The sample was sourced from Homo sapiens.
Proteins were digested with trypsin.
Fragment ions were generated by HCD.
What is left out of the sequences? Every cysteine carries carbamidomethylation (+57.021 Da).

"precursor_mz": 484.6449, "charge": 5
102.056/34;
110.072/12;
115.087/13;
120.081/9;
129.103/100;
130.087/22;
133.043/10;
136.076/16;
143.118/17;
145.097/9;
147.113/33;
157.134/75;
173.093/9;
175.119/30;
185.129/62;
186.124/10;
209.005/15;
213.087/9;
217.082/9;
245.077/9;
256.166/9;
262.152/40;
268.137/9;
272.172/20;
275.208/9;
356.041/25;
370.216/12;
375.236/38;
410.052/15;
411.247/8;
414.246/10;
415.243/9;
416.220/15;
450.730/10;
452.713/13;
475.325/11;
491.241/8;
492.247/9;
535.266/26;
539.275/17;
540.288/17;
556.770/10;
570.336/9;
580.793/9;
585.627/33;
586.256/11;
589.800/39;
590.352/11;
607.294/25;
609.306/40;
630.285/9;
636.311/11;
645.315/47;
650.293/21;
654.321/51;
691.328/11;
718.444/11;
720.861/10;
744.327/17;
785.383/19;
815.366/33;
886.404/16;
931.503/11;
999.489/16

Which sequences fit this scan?
  LAATGREDQGIETDDEKDSLKK - firm

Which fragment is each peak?
129.103 is y1-H2O, 157.134 is a2, 185.129 is b2, 654.321 is y11++, 645.315 is y11-H2O++, 589.800 is y10++, 102.056 is immonium E, 147.113 is y1, 130.087 is y1-NH3, 539.275 is y9++, 999.489 is b10, 475.325 is y4, 718.444 is y6, 590.352 is y5, 570.336 is b6, 275.208 is y2, 256.166 is b3, 415.243 is y7-H2O++, 580.793 is y10-H2O++, 491.241 is b10-H2O++

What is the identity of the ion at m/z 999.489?
What appears at m/z 999.489 is b10, namely the first 10 residues (LAATGREDQG), charge 1+.